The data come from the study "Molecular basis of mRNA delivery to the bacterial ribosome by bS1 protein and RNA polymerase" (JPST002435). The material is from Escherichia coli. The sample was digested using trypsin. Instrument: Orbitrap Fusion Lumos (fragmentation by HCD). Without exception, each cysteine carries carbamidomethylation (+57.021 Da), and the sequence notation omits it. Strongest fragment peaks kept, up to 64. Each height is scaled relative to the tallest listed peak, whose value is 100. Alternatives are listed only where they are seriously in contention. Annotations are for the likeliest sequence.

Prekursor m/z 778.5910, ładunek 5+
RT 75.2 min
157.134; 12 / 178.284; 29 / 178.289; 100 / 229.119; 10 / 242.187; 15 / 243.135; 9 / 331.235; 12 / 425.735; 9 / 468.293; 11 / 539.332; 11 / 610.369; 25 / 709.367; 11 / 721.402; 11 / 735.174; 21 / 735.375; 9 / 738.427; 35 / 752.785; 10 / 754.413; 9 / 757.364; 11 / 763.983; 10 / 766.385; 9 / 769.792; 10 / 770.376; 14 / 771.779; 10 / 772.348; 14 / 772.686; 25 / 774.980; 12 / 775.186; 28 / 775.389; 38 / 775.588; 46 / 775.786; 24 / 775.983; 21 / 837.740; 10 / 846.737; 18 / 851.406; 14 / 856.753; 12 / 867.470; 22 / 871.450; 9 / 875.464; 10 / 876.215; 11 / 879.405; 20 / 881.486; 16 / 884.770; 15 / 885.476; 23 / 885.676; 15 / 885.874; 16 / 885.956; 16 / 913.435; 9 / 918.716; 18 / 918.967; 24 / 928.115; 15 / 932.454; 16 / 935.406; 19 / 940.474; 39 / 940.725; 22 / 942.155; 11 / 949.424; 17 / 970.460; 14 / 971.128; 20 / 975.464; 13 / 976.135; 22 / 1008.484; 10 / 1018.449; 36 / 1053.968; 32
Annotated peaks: -
Peptide candidates: not identified
Measured neutral mass: 3887.919 Da